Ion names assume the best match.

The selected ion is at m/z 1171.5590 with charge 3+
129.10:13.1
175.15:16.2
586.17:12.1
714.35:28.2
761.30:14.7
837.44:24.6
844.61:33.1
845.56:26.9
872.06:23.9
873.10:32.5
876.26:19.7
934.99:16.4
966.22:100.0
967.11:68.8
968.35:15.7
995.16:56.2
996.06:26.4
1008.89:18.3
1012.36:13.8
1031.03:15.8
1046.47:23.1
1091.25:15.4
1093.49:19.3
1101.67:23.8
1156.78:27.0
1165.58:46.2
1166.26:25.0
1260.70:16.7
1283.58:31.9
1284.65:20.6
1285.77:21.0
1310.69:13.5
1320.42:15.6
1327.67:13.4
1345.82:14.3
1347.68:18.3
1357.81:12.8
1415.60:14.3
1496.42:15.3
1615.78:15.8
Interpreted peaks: {"175.15": "y1+ +R", "761.30": "y6+", "876.26": "y7+ +D", "1046.47": "y9+ +VA", "1310.69": "y11+ +YT", "586.17": "b6+", "714.35": "b7+ +K", "1357.81": "b13+", "1008.89": "b19++", "1283.58": "b24++", "1165.58": "parent-H2O+++"}
Shortlist:
* TRAAGEKPENGVFWESAGEGEYTVADITKEDR [90%]
Explained intensity: 24%; Bonds covered: 10 of 31; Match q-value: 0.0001; Order taken from the database: T1-E6, P8-F13, W14-E19, G20-E21, Y22-T23, I27-D31

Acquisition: Protein digestion was performed with trypsin. Instrument and fragmentation method: Orbitrap Fusion, HCD. The fragment scans are low resolution (about ±0.5 m/z).